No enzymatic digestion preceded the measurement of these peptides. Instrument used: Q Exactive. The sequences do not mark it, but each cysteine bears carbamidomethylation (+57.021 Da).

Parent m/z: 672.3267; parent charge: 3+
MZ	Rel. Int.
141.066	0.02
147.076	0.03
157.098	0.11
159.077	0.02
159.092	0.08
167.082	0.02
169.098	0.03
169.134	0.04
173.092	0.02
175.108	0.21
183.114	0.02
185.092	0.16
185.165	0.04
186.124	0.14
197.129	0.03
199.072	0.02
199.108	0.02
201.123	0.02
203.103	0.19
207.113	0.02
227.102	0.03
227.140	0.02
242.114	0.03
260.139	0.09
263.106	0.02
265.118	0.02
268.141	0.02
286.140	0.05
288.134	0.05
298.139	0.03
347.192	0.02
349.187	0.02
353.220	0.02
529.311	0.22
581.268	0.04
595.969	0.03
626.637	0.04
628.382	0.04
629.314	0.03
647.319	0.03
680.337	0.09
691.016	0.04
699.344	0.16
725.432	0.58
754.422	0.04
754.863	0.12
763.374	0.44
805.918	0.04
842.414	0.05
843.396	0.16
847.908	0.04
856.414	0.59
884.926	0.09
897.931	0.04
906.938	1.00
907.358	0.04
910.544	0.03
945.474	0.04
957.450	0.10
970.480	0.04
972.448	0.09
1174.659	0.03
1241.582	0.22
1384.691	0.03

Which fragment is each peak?
906.938 y_14 2+, 856.414 y_13 2+, 763.374 y_12 2+, 1241.582 y_10, 175.108 a_2, 203.103 b_2, 185.092 b_2-H2O, 699.344 y_11 2+, 843.396 y_6, 754.863 y_12-NH3 2+, 680.337 y_5, 260.139 int TW-CO, 972.448 y_7, 159.092 Imm-W, 288.134 int TW, 286.140 b_3-H2O, 581.268 y_4, 897.931 y_14-H2O 2+, 847.908 y_13-NH3 2+, 173.092 int TA, 199.108 int PT

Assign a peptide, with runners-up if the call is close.
- TTTWQRPTAEYVRNYE 99%